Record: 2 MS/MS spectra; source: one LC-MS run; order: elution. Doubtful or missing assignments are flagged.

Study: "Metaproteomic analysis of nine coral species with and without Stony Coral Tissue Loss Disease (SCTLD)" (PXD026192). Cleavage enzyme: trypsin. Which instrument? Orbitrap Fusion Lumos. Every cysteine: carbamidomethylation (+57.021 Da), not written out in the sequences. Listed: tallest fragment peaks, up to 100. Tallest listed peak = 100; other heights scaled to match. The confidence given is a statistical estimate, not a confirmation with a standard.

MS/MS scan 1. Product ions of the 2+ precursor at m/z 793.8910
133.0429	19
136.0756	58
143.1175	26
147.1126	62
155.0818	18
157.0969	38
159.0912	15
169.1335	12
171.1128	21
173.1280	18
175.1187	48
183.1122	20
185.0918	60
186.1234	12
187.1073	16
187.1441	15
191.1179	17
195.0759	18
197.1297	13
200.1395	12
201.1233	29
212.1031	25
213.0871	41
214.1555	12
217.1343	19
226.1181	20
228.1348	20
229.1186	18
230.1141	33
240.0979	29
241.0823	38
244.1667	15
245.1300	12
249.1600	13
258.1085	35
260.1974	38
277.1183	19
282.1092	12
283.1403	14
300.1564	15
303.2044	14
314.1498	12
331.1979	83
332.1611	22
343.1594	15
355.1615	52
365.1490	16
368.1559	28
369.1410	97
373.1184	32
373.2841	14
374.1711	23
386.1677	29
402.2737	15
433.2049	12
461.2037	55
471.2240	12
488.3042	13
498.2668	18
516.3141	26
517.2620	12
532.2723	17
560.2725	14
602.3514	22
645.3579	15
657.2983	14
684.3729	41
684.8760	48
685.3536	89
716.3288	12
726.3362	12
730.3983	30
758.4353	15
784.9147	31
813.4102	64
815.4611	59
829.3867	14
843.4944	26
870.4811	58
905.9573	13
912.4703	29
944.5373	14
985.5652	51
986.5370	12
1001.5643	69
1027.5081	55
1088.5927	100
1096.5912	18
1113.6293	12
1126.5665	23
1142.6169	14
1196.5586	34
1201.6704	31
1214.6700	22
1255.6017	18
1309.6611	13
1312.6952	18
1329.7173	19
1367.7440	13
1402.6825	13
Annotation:
y1 +K	147.1126
y3 +GV	303.2044
y4 +V	402.2737
y5 +N	516.3141
y6 +E	645.3579
y7 +L	758.4353
y8 +G	815.4611
y10 +GI	985.5652
y11 +Q	1113.6293
y12 +T	1214.6700
b2 +DP	213.0871
b3 +C	373.1184
y11-NH3	1096.5912
b2-H2O	195.0759
a2	185.0918
C(cam) immonium	133.0429
Sequence: DPCTQGIGLENVGVK (0.90)
Molecular formula: C66H111N19O24S
Calculated mass: 1585.7770 Da
Bonds covered: 11 of 14
Likely co-fragmented peptide: QEQLSGTIQNDILK, 2+, precursor 793.93. Ions: b2 258.1085, y2 260.1974, y3 373.2841, b3 386.1677, y4 488.3042, y5 602.3514, y7 843.4944, y8 944.5373, y9 1001.5643, y10 1088.5927

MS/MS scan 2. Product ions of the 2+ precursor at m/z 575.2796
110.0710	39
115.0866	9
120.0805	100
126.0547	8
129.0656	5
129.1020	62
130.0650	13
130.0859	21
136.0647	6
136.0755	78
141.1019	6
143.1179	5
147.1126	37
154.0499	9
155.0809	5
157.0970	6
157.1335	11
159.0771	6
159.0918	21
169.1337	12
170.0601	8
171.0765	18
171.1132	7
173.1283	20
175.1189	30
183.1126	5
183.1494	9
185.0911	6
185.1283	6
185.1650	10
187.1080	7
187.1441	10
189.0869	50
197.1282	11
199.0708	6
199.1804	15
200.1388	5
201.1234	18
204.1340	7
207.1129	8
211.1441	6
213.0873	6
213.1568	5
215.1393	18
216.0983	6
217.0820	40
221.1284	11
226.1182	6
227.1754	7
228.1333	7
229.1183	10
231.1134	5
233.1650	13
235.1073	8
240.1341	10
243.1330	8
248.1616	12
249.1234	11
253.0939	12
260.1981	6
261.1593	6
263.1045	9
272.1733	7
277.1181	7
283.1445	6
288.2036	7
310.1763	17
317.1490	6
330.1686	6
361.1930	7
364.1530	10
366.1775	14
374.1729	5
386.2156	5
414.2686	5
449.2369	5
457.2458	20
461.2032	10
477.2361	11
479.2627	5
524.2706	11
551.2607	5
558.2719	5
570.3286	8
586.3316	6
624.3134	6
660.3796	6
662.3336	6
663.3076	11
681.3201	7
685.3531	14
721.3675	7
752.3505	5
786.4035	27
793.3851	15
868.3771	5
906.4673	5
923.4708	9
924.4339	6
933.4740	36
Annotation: nothing assigned
Sequence: no peptide assigned